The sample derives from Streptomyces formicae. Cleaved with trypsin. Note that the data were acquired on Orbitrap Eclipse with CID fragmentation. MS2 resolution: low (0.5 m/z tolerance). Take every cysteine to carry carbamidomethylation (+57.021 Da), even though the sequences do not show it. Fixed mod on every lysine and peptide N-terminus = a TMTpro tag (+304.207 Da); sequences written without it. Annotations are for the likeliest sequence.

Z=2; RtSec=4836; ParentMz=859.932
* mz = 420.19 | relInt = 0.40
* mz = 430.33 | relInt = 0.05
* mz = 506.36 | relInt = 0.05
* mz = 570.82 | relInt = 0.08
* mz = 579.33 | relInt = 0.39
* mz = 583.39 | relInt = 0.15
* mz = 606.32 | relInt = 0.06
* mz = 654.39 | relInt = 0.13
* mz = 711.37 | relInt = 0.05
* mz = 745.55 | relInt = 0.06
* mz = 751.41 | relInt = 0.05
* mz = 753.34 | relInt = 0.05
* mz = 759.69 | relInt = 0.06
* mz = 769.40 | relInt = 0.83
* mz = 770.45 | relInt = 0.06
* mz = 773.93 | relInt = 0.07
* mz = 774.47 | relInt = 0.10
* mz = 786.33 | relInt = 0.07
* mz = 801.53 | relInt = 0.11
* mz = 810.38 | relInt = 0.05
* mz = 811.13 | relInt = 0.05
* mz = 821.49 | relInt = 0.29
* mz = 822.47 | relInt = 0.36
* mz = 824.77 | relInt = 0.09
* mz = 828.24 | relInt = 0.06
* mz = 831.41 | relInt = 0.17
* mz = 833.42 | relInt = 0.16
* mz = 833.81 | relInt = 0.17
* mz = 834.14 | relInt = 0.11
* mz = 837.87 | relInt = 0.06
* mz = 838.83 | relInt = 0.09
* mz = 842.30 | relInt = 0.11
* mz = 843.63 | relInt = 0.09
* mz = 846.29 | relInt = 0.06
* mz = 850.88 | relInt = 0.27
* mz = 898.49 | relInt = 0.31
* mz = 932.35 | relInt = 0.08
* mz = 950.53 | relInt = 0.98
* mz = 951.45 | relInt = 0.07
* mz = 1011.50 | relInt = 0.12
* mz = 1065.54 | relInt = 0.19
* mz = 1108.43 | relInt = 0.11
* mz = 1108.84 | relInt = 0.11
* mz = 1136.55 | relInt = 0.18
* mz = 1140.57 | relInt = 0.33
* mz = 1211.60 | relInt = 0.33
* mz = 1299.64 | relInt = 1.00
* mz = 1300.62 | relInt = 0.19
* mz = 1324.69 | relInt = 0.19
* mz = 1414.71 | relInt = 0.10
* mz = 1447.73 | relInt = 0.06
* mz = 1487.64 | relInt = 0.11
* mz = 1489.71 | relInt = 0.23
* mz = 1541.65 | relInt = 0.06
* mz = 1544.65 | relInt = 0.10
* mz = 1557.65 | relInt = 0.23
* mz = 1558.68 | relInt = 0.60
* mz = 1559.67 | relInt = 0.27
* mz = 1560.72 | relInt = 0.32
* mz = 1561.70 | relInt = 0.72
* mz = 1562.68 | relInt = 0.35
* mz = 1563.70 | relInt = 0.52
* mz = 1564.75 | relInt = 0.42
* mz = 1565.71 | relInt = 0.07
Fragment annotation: 420.19 (b1) | 579.33 (y5) | 583.39 (b2) | 654.39 (b3) | 751.41 (b4-18) | 769.40 (b4) | 770.45 (b4+i) | 821.49 (y7) | 822.47 (b11(2+)) | 850.88 (precursor-18(2+)) | 898.49 (b5) | 950.53 (y8) | 951.45 (y8+i) | 1011.50 (b6) | 1065.54 (y9) | 1136.55 (y10) | 1140.57 (b7) | 1211.60 (b8) | 1299.64 (y11) | 1300.62 (y11+i) | 1324.69 (b9) | 1487.64 (b10)
Putative peptide: DYADEIEAIYRG
Conf.: confident, 99%
Theoretical neutral mass: 1717.8484 Da; Intensity explained: 52%; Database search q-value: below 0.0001; Taxon: Streptomyces formicae; Measured neutral mass: 1717.849 Da; Order taken from the database: none